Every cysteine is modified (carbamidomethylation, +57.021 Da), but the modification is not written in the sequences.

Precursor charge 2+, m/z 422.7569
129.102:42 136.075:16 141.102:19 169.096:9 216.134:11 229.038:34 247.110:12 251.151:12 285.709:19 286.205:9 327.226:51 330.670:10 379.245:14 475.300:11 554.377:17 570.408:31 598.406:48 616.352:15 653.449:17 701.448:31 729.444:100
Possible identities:
  KRVTIMP, probability 80%
  something else, probability 20%
Labelled peaks: y2 (247.110), b5 (598.406), b6 (729.444), a5 (570.408), a6 (701.448)

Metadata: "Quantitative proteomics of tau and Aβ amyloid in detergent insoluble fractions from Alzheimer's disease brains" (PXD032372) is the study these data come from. The sample was taken from Homo sapiens. Recorded for this sample: material: frontal cortex; clinical group: Alzheimer's disease. Enzymatic digestion was performed using Lys-N. Recorded with HCD fragmentation (instrument: Orbitrap Eclipse).